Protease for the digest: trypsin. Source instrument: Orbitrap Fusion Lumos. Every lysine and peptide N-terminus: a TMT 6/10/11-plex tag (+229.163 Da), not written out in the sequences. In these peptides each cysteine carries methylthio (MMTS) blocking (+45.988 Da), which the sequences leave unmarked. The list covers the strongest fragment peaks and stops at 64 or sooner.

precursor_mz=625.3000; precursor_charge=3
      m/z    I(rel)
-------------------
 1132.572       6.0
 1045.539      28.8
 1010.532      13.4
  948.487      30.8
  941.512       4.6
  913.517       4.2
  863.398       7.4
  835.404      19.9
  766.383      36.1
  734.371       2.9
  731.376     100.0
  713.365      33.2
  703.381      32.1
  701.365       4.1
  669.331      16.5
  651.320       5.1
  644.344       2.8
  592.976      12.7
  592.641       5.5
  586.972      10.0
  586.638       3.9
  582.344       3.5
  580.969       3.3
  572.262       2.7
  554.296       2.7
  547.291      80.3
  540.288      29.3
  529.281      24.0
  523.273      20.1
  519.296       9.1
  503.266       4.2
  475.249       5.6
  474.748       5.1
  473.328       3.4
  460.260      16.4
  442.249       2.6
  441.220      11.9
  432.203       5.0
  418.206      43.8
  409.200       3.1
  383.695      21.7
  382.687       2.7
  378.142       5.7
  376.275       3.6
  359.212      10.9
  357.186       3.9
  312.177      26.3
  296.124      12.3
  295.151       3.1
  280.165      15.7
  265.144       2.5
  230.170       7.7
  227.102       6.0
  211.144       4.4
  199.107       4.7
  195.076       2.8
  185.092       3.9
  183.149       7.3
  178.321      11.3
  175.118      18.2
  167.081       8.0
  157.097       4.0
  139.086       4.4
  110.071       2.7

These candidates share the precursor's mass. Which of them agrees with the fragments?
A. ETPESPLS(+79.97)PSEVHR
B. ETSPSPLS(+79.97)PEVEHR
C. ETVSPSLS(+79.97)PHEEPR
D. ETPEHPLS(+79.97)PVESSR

B.

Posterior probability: 99%
Peaks accounted for: 110.07 (imm. H) | 157.10 (internal SP-CO) | 167.08 (internal SP-H2O) | 175.12 (y_1) | 183.15 (internal PL-CO) | 185.09 (internal SP) | 199.11 (internal PE-CO) | 211.14 (internal PL) | 227.10 (internal PE) | 230.17 (tag ion) | 295.15 (y_2-NH3) | 312.18 (y_2) | 359.21 (b_1) | 378.14 (internal PLS(+79.97)) | 383.70 (y_6(2+)) | 418.21 (y_7-H3PO4(2+)) | 441.22 (y_3) | 442.25 (b_2-H2O) | 460.26 (b_2) | 474.75 (y_8-H3PO4(2+)) | 475.25 (y_8-H3PO4(2+) isotope) | 519.30 (a_3) | 523.27 (y_9-H3PO4(2+)) | 529.28 (b_3-H2O) | 540.29 (y_4) | 547.29 (b_3) | 572.26 (y_9(2+)) | 592.64 (precursor-H3PO4(3+)) | 644.34 (b_4) | 651.32 (y_5-H2O) | 669.33 (y_5) | 703.38 (a_5) | 713.37 (b_5-H2O) | 731.38 (b_5) | 766.38 (y_6) | 835.40 (y_7-H3PO4) | 913.52 (a_7) | 941.51 (b_7) | 948.49 (y_8-H3PO4) | 1010.53 (b_8-H3PO4) | 1045.54 (y_9-H3PO4) | 1132.57 (y_10-H3PO4)